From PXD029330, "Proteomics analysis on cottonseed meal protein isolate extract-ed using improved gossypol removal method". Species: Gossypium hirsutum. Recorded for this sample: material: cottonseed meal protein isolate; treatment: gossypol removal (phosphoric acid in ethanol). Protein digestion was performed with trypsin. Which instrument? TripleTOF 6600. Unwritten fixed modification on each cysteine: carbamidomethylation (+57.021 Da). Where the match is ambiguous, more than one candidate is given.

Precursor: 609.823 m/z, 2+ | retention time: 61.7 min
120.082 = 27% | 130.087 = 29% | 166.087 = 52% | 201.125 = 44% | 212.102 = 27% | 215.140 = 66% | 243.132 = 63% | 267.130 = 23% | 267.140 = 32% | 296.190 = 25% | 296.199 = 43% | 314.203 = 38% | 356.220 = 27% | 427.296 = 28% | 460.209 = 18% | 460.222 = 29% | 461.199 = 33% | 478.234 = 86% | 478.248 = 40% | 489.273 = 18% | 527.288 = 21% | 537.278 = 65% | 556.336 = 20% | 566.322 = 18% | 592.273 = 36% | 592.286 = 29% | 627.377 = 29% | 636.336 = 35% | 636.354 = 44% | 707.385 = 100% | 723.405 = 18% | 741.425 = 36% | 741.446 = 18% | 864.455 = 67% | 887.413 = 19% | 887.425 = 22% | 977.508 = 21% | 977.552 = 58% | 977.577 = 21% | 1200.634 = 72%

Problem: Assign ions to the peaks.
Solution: immonium F (120.082) | y(1) (166.087) | b(2) (201.125) | y(2) (267.130) | b(3)-H2O (296.199) | b(3) (314.203) | int(ILE) (356.220) | b(4) (427.296) | y(4)-H2O (460.222) | y(4)-NH3 (461.199) | y(4) (478.234) | b(5) (556.336) | y(5) (592.273) | b(6) (627.377) | b(7)-H2O (723.405) | b(7) (741.425) | y(8)-H2O (887.425)

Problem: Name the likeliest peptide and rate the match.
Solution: LSILEANPNTF
Confidence: confident, 99%
Competing matches: none found